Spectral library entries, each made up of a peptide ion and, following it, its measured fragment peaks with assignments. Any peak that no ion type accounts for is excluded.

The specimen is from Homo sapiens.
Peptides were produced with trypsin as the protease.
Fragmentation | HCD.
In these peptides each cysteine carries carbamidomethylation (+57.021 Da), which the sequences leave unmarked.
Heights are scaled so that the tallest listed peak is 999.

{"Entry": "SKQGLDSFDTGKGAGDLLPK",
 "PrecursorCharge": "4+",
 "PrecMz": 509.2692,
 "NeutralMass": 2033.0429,
 "mzs": [147.113,216.135,226.155,244.166,470.334,478.283,528.808,577.812,586.321,629.322,659.853,703.374,716.356,760.884,770.443],
 "intensities": [241,129,188,999,116,181,312,117,548,133,189,145,119,143,341],
 "label": ["y1","b2","y2-H2O","y2","y4","y10^2","y11^2","y12-NH3^2","y12^2","b6","y13^2","y14^2","b7","y15^2","y8"]}
Assignment confidence: very high

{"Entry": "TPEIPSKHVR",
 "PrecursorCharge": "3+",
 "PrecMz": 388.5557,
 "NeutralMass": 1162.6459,
 "mzs": [110.071,171.112,175.119,199.108,206.127,227.102,274.187,313.186,340.186,354.873,362.217,382.553,411.245,418.758,474.273,483.276,531.806,539.342,626.373,723.425],
 "intensities": [153,154,241,241,275,570,150,57,136,999,951,37,374,320,142,132,399,54,156,919],
 "label": ["immonium H","a2","y1","b2","y3^2","int(PE)","y2","int(PSK)","int(PEI)","y9^3","y6^2","p-H2O^3","y3","y7^2","y8-H2O^2","y8^2","y9^2","y4","y5","y6"]}
Assignment confidence: very high